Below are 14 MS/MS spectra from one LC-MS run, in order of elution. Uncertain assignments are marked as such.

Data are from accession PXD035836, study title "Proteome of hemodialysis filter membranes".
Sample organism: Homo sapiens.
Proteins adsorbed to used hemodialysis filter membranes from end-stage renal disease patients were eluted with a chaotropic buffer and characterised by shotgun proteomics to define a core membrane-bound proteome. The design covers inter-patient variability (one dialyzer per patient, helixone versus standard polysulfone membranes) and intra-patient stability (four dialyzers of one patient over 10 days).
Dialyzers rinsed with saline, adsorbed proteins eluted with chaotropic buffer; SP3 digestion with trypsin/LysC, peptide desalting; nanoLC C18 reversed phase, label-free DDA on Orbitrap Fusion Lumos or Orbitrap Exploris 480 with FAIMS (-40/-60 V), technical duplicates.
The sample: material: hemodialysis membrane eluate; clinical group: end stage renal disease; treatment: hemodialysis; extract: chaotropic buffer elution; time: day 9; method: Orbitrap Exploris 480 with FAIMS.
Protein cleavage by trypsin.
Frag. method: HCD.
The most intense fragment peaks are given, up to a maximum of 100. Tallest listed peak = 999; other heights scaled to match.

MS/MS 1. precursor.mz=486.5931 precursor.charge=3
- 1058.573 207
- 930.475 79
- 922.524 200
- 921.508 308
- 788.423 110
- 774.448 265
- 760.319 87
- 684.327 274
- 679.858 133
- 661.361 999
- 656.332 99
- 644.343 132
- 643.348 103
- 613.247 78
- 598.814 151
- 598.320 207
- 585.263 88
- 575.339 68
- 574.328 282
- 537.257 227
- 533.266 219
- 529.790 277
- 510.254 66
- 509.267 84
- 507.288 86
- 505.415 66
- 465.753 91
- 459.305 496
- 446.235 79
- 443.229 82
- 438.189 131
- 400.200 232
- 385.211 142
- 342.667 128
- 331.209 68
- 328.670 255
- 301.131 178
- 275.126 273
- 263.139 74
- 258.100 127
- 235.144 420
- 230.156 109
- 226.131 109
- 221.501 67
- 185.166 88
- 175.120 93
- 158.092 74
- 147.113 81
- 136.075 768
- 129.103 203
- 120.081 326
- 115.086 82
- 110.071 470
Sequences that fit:
- VYHHFISDGVRK: firm
Precursor error: -0.0 ppm
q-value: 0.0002
From protein: Complement C3 (C3, P01024)
Protein positions: 916-927
Specificity: one end was not made by the enzyme
Ion assignments:
147.113 → y1
459.305 → y4
230.156 → y4^2+
574.328 → y5
661.361 → y6
774.448 → y7
921.508 → y8
1058.573 → y9
529.790 → y9^2+
598.320 → y10^2+
679.858 → y11^2+
263.139 → b2
400.200 → b3
537.257 → b4
684.327 → b5
342.667 → b5^2+
656.332 → b11^2+
129.103 → y1-H2O
643.348 → y6-H2O
644.343 → y6-NH3
235.144 → a2
275.126 → internal HH
301.131 → internal YH
438.189 → internal YHH
110.071 → H immonium
120.081 → F immonium
136.075 → Y immonium

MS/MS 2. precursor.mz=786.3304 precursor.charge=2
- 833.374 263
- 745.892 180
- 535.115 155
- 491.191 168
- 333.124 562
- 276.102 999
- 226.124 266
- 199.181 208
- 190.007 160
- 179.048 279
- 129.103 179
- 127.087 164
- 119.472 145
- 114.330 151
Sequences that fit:
- KEDSC(cam)QLGYSAGPC(cam): good
Precursor error: +4.5 ppm
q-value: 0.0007
From protein: Protein AMBP (AMBP, P02760)
Protein positions: 227-240
Specificity: one end was not made by the enzyme
Ion assignments:
179.048 → y1
276.102 → y2
333.124 → y3
491.191 → y5

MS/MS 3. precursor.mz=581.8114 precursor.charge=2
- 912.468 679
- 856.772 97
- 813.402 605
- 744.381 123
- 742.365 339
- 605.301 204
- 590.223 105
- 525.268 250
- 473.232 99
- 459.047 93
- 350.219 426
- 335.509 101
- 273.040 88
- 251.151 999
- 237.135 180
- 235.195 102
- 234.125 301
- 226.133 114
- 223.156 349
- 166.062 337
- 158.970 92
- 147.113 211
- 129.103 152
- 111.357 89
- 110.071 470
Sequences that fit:
- LHVAHWNSAK: firm
Precursor error: +3.4 ppm
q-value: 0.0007
From protein: Carbonic anhydrase 1 (CA1, P00915)
Protein positions: 119-128
Specificity: one end was not made by the enzyme
Ion assignments:
147.113 → y1
605.301 → y5
742.365 → y6
813.402 → y7
912.468 → y8
525.268 → y9^2+
251.151 → b2
350.219 → b3
129.103 → y1-H2O
223.156 → a2
237.135 → internal HV
110.071 → H immonium

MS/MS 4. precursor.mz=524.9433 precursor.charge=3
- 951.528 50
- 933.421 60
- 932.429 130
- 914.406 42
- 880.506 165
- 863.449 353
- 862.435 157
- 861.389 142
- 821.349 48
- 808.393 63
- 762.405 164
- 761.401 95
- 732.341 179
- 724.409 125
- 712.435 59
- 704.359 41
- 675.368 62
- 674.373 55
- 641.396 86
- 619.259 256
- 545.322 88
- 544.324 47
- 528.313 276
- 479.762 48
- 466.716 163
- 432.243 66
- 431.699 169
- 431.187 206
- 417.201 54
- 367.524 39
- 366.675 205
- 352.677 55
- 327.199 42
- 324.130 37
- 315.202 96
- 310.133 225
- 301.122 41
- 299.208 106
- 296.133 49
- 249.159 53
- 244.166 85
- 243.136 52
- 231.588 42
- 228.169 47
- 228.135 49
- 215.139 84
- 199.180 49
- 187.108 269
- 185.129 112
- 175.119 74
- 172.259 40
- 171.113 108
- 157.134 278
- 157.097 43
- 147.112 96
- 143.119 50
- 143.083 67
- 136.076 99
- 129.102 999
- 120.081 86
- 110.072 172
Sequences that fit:
- HSHAGELEALGGVKPA: good
Precursor error: +1.6 ppm
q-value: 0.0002
From protein: Band 3 anion transport protein (SLC4A1, P02730)
Protein positions: 161-176
Specificity: one end was not made by the enzyme
Ion assignments:
187.108 → y2
315.202 → y3
528.313 → y6
641.396 → y7
712.435 → y8
619.259 → b6
310.133 → b6^2+
732.341 → b7
366.675 → b7^2+
861.389 → b8
932.429 → b9
466.716 → b9^2+
914.406 → b9-H2O
228.135 → internal LGG
296.133 → internal SHA
110.072 → H immonium

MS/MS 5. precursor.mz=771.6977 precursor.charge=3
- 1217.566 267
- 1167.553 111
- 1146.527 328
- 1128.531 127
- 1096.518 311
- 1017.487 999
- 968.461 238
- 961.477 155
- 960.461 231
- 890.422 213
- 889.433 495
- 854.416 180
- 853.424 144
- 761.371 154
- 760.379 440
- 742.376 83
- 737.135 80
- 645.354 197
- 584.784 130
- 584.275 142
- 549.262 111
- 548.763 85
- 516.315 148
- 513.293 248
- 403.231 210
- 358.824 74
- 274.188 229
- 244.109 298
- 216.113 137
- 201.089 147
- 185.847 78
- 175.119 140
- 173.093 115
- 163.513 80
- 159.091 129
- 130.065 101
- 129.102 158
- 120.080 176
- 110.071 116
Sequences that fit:
- GWLRPEDGGQAEGAEDELEVR: firm
Precursor error: +1.9 ppm
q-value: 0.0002
From protein: Appetite-regulating hormone (GHRL, Q9UBU3)
Protein positions: 55-75
Specificity: one end was not made by the enzyme
Ion assignments:
175.119 → y1
274.188 → y2
403.231 → y3
516.315 → y4
645.354 → y5
760.379 → y6
889.433 → y7
960.461 → y8
1017.487 → y9
1146.527 → y10
1217.566 → y11
1128.531 → y20^2+
244.109 → b2
513.293 → b4
854.416 → b7
968.461 → b9
1096.518 → b10
548.763 → b10^2+
1167.553 → b11
584.275 → b11^2+
742.376 → y6-H2O
216.113 → a2
173.093 → internal AE-CO
201.089 → internal AE
159.091 → W immonium
549.262 → b10^2+ M+1

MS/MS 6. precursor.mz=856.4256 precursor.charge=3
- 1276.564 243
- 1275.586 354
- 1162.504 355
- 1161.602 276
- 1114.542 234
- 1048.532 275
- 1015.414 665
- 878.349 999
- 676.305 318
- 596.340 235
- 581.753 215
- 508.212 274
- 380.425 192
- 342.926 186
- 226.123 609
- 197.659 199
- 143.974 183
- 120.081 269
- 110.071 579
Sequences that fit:
- EPISTQSHSVLILFHSDNSGENR: good
Precursor error: +5.4 ppm
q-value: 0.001
From protein: Mannan-binding lectin serine protease 1 (MASP1, P48740)
Protein positions: 266-288
Specificity: one end was not made by the enzyme
Ion assignments:
676.305 → y6
878.349 → y8
1015.414 → y9
508.212 → y9^2+
1162.504 → y10
581.753 → y10^2+
1275.586 → y11
1114.542 → y20^2+
1161.602 → b11-H2O
110.071 → H immonium
120.081 → F immonium

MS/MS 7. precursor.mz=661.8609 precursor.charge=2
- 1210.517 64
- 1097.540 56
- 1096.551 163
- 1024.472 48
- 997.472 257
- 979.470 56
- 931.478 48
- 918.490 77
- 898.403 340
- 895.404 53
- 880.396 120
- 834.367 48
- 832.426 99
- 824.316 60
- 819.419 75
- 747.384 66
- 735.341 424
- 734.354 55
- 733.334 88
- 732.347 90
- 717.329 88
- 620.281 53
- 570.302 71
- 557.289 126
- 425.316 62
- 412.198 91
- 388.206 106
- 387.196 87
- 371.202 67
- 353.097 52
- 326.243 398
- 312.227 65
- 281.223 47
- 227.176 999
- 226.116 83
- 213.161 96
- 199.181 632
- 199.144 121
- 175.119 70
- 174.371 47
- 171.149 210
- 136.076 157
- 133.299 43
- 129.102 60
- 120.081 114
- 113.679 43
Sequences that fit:
- LLVHQRM(ox)H(ox)TR: speculative
- LLVH(ox)QRM(ox)HTR: speculative
The site of the modification is ambiguous.
Ion assignments for the first candidate:
175.119 → y1
997.472 → y7
1096.551 → y8
227.176 → b2
326.243 → b3
412.198 → y3-NH3
979.470 → y7-H2O
199.181 → a2
213.161 → internal LV

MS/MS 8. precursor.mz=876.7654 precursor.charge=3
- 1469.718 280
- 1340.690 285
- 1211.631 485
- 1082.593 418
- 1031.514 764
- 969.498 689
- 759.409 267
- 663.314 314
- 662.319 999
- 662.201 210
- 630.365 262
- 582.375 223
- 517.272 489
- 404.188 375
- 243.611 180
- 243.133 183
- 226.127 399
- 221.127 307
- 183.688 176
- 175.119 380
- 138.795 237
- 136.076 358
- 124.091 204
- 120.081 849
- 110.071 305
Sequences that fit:
- RIAQLEEELEEEQGNTELINDR: firm
Precursor error: +2.6 ppm
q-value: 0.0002
From protein: Myosin-9 (MYH9, P35579)
Protein positions: 1730-1751
Specificity: one end was not made by the enzyme
Ion assignments:
175.119 → y1
404.188 → y3
517.272 → y4
630.365 → y5
759.409 → y6
1031.514 → y9
582.375 → b5
969.498 → b8
1082.593 → b9
1211.631 → b10
1340.690 → b11
1469.718 → b12
662.319 → b11-NH3^2+
243.133 → internal LE

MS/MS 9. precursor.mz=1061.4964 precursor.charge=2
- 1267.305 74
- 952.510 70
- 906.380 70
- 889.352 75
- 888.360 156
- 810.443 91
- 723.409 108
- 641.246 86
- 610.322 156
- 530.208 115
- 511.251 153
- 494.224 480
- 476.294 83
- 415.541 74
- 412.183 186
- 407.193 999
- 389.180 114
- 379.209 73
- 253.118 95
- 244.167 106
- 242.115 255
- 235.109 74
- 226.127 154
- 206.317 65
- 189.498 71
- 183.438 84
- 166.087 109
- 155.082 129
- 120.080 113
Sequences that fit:
- ETTDTEQTPGQEVVLSPGSF: good
Precursor error: +1.5 ppm
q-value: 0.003
From protein: Mannan-binding lectin serine protease 1 (MASP1, P48740)
Protein positions: 94-113
Specificity: one end was not made by the enzyme
Ion assignments:
166.087 → y1
253.118 → y2
407.193 → y4
494.224 → y5
235.109 → y2-H2O
389.180 → y4-H2O
530.208 → b5-H2O
888.360 → b8-H2O
889.352 → b8-NH3
155.082 → internal PG
242.115 → internal SPG
412.183 → internal PGQE
511.251 → internal PGQEV
610.322 → internal PGQEVV
120.080 → F immonium

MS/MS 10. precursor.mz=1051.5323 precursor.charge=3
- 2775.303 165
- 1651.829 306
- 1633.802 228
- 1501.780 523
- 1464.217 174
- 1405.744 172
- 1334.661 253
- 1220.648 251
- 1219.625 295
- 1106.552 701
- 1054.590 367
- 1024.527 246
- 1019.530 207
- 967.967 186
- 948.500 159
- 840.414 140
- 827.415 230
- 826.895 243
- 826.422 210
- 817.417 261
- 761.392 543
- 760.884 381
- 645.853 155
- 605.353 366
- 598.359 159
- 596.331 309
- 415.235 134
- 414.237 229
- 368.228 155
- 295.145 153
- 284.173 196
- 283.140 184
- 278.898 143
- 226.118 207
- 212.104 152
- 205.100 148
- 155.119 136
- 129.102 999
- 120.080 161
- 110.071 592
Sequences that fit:
- KVADALTNAVAHVDDMPNALSALS(fo)DLHAHK: good
Precursor error: +1.0 ppm
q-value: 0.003
From protein: Hemoglobin subunit alpha (HBA1, P69905)
Protein positions: 62-91
Ion assignments:
284.173 → y2
605.353 → y5
948.500 → y8
1019.530 → y9
1106.552 → y10
1219.625 → y11
1501.780 → y14
1334.661 → y25^2+
414.237 → b4
598.359 → b6
1054.590 → b11
596.331 → b12^2+
645.853 → b13^2+
1405.744 → b14
760.884 → b15^2+
1651.829 → b16
826.422 → b16^2+
129.102 → y1-H2O
1633.802 → b16-H2O
817.417 → b16-H2O^2+
212.104 → internal PN
283.140 → internal PNA
110.071 → H immonium
761.392 → b15^2+ M+1

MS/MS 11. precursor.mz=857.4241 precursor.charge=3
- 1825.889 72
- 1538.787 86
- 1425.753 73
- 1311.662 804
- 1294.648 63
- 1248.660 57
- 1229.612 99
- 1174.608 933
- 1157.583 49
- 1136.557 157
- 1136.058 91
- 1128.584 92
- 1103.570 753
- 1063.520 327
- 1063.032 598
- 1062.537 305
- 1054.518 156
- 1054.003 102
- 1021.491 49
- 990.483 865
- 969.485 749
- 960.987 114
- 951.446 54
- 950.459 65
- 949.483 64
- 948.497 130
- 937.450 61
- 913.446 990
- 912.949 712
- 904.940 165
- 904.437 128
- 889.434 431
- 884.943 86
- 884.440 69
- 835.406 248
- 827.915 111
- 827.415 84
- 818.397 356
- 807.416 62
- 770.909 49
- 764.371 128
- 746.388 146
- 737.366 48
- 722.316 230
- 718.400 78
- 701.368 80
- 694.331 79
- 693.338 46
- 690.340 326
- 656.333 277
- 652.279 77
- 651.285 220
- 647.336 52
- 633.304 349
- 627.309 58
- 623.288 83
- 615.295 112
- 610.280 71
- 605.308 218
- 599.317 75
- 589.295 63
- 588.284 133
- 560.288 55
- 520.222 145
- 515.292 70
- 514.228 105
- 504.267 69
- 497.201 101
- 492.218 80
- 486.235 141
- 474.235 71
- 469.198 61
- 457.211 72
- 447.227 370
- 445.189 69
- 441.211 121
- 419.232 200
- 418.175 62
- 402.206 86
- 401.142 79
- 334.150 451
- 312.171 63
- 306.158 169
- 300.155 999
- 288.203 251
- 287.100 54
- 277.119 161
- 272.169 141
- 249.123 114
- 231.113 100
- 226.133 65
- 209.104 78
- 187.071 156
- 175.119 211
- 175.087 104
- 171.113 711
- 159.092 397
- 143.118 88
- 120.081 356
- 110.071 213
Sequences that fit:
- LGEFWLGNDNIHALTAQGTS(fo)ELR: tentative
- LGEFWLGNDNIHALTAQGT(fo)SELR: speculative
The site of the modification is ambiguous.
From protein: Ficolin-2 (FCN2, Q15485)
Protein positions: 170-192
Ion assignments for the first candidate:
175.119 → y1
288.203 → y2
690.340 → y6
818.397 → y7
889.434 → y8
990.483 → y9
1103.570 → y10
1174.608 → y11
1311.662 → y12
656.333 → y12^2+
1538.787 → y14
827.415 → y15^2+
884.440 → y16^2+
912.949 → y17^2+
1062.537 → y19^2+
1136.058 → y20^2+
171.113 → b2
300.155 → b3
447.227 → b4
633.304 → b5
746.388 → b6
969.485 → b18^2+
1157.583 → y11-NH3
1294.648 → y12-NH3
647.336 → y12-H2O^2+
904.437 → y17-NH3^2+
960.987 → y18-NH3^2+
1054.003 → y19-NH3^2+
615.295 → b5-H2O
143.118 → a2
419.232 → a4
605.308 → a5
187.071 → internal GE
209.104 → internal HA
249.123 → internal EF-CO
277.119 → internal EF
287.100 → internal GND
401.142 → internal GNDN
520.222 → internal GEFW
110.071 → H immonium
120.081 → F immonium
159.092 → W immonium
827.915 → y15^2+ M+1
884.943 → y16^2+ M+1
904.940 → y17-NH3^2+ M+1
913.446 → y17^2+ M+1
1063.032 → y19^2+ M+1
1136.557 → y20^2+ M+1

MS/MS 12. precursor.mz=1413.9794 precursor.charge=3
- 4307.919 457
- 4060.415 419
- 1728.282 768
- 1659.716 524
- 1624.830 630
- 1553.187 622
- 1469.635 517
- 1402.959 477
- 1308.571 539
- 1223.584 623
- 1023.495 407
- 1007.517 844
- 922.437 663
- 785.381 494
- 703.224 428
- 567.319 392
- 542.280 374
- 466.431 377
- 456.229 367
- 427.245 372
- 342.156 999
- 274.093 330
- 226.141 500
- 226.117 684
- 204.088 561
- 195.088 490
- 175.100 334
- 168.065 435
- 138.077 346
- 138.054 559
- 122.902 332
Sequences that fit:
- GHFLSGWHTIYLPDC(cam)RP(ox)LTVLC(cam)DM(ox)DTDGGGWTVFQR: speculative
Ion assignments:
1007.517 → y9
1223.584 → y11
1308.571 → y22^2+
1728.282 → y29^2+
195.088 → b2
342.156 → b3
542.280 → b5
785.381 → b7
922.437 → b8
1023.495 → b9

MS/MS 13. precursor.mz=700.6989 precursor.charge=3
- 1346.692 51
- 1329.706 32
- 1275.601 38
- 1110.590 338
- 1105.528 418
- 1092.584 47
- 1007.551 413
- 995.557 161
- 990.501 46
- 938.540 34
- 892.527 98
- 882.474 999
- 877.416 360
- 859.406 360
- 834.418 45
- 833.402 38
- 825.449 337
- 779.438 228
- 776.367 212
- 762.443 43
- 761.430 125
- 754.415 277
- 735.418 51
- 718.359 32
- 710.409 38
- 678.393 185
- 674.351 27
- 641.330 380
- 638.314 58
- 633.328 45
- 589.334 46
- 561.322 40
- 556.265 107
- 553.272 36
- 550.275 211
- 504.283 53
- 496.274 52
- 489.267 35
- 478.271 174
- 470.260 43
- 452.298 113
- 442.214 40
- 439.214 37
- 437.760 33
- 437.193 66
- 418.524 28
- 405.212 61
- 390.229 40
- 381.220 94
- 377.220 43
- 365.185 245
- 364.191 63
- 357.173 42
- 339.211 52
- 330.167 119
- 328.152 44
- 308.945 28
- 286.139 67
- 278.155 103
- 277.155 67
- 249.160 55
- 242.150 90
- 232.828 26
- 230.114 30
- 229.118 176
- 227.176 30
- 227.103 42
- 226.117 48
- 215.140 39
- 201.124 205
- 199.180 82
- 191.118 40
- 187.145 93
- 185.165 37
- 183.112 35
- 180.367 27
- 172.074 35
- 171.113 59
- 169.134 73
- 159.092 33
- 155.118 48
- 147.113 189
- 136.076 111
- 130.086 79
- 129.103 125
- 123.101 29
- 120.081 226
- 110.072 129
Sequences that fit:
- S(ph)IRLPETIDLGALYLSMK: good
Precursor error: +0.5 ppm
From protein: Pleckstrin (PLEK, P08567)
Protein positions: 117-134
Ion assignments:
147.113 → y1
278.155 → y2
365.185 → y3
478.271 → y4
641.330 → y5
754.415 → y6
825.449 → y7
882.474 → y8
995.557 → y9
1110.590 → y10
437.193 → b3
550.275 → b4
776.367 → b6
877.416 → b7
439.214 → b7^2+
990.501 → b8
1105.528 → b9
553.272 → b9^2+
638.314 → b11^2+
1346.692 → b12
129.103 → y1-H2O
130.086 → y1-NH3
1092.584 → y10-H2O
183.112 → b2-H3PO4
339.211 → b3-H3PO4
452.298 → b4-H3PO4
678.393 → b6-H3PO4
779.438 → b7-H3PO4
859.406 → b7-H2O
390.229 → b7-H3PO4^2+
892.527 → b8-H3PO4
1007.551 → b9-H3PO4
504.283 → b9-H3PO4^2+
589.334 → b11-H3PO4^2+
171.113 → internal LG
187.145 → internal TI-CO
201.124 → internal LS
215.140 → internal TI
227.103 → internal PE
229.118 → internal ID
242.150 → internal LGA
249.160 → internal LY-CO
277.155 → internal LY
286.139 → internal DLG
328.152 → internal PET
330.167 → internal TID
405.212 → internal GALY
556.265 → internal PETID
136.076 → Y immonium

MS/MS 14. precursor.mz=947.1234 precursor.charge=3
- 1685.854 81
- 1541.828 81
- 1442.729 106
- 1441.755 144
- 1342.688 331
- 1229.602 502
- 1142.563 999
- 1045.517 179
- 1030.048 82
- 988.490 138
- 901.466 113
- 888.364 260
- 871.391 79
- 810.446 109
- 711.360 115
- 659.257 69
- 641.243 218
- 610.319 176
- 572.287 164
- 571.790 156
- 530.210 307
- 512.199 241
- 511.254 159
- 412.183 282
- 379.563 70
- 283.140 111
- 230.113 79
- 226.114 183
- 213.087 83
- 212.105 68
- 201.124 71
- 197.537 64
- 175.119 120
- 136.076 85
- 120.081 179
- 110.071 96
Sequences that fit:
- (pyro)-ETTDTEQTPGQEVVLSPGSFMSITFR: tentative
Ion assignments:
175.119 → y1
901.466 → y7
988.490 → y8
1045.517 → y9
1142.563 → y10
571.790 → y10^2+
1229.602 → y11
1342.688 → y12
1441.755 → y13
213.087 → b2
530.210 → b5
659.257 → b6
888.364 → b8
512.199 → b5-H2O
641.243 → b6-H2O
201.124 → internal LS
212.105 → internal QT-H2O
230.113 → internal QT
283.140 → internal PGQ
412.183 → internal PGQE
511.254 → internal PGQEV
610.319 → internal PGQEVV
120.081 → F immonium
572.287 → y10^2+ M+1